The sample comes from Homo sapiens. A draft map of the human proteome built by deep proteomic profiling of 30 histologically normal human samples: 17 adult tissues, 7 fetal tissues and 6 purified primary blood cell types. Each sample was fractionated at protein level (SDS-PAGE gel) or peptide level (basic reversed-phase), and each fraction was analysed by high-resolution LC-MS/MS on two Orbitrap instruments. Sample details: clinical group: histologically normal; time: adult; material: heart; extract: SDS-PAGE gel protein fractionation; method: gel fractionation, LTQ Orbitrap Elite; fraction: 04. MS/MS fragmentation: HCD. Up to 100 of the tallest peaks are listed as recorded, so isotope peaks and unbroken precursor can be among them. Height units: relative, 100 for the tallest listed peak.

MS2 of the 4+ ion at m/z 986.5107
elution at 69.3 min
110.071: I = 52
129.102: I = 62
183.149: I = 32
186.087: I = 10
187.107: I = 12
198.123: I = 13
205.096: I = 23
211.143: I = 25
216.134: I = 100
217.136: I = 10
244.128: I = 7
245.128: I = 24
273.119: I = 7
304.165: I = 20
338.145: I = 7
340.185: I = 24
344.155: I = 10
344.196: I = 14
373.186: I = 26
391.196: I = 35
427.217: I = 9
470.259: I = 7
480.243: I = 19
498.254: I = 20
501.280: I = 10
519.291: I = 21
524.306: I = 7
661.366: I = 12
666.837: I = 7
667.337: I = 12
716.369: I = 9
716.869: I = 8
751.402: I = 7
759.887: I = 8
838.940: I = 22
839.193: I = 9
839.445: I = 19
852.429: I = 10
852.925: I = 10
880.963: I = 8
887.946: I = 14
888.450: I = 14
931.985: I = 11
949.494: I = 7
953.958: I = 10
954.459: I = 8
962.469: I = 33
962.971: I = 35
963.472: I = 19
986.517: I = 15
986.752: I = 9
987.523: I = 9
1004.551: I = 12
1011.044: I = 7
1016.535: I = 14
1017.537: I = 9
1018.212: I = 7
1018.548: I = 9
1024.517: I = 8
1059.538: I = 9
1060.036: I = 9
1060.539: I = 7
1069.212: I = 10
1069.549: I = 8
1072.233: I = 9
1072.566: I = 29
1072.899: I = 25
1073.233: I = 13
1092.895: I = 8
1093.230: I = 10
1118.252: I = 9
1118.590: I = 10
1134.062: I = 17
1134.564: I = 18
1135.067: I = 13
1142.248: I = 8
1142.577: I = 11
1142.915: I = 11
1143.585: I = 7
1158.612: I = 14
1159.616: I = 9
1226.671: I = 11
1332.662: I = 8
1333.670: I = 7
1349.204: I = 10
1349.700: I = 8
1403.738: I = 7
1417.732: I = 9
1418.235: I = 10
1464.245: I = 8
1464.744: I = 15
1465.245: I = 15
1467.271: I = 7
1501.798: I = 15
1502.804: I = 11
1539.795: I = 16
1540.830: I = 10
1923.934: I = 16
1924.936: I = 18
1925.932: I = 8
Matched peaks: 1923.934 = y18 | 962.469 = y18^2 | 1134.062 = y21^2 | 1464.245 = y27^2 | 1142.248 = y32^3 | 205.096 = b2 | 304.165 = b3 | 391.196 = b4 | 519.291 = b5 | 1016.535 = b10 | 1226.671 = b12 | 1072.233 = b30^3 | 953.958 = y18-NH3^2 | 373.186 = b4-H2O | 501.280 = b5-H2O | 1403.738 = b27-NH3^2 | 244.128 = int GVS | 273.119 = int SAN | 338.145 = int AEH | 340.185 = int PLE | 344.155 = int SANA | 344.196 = int PFV | 427.217 = int PLES | 498.254 = int PLESA | 524.306 = int PIIAE | 661.366 = int PIIAEH | 110.071 = immonium H | 954.459 = y18-NH3^2 iso1 | 962.971 = y18^2 iso1 | 963.472 = y18^2 iso2 | 1017.537 = b10 iso1 | 1018.548 = b10 iso2 | 1072.566 = b30^3 iso1 | 1072.899 = b30^3 iso2 | 1073.233 = b30^3 iso3 | 1134.564 = y21^2 iso1 | 1135.067 = y21^2 iso2 | 1142.577 = y32^3 iso1 | 1142.915 = y32^3 iso2 | 1464.744 = y27^2 iso1 | 1465.245 = y27^2 iso2 | 1924.936 = y18 iso1 | 1925.932 = y18 iso2
Putative peptide: FGVSKPLESAPIIAEHPFVPPSAPTRPEVYHVSANAM - 90%
Calculated monoisotopic mass: 3942.0138 Da
Error: -0.0 ppm
Intensity explained: 47%
Cleavages seen: 9 of 36
Source protein: Titin (TTN, Q8WZ42)
Location: 29748-29784
Species: Homo sapiens